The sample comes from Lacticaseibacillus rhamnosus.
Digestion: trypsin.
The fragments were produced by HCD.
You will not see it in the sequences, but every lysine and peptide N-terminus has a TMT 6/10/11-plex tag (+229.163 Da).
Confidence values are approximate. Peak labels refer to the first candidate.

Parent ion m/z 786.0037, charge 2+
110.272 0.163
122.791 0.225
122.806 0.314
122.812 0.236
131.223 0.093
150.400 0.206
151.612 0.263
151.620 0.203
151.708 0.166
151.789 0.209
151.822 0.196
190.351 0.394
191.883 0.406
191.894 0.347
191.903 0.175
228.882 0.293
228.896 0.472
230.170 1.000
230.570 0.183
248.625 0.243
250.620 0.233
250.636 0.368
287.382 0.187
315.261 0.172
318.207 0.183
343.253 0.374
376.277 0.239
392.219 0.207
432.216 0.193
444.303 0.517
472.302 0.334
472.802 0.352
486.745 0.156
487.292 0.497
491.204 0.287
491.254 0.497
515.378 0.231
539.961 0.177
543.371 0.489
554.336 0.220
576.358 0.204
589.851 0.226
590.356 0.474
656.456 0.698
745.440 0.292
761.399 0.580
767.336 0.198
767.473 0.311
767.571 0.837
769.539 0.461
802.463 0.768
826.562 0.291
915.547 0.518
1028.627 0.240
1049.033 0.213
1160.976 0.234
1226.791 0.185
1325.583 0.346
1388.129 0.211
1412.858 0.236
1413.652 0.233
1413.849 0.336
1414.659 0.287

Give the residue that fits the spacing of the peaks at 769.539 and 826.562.
It works out to 57.023, which fits glycine (G) (residue mass 57.021).

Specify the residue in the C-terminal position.
Lysine, written K.

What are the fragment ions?
376.277 → y1 +K
745.440 → y6
802.463 → y7 +G
915.547 → y8 +L
1028.627 → y9 +I
343.253 → b1 +L
444.303 → b2 +T
543.371 → b3 +V
656.456 → b4 +I
769.539 → b5 +L
826.562 → b6 +G
315.261 → a1
515.378 → a3
230.170 → intact tag

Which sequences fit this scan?
- LTVILGPSGAGK [firm, 99%]

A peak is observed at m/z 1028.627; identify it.
The annotation at m/z 1028.627 is y9, which stands for the last 9 residues (ILGPSGAGK), charge 1+.

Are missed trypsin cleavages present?
No, none.

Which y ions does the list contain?
y1, y6, y7, y8 and y9.

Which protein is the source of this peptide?
ABC transporter ATP-binding protein (CYJ91_06265, A0AAP8LW71), residues 35 to 46 (shared; other genes: 2).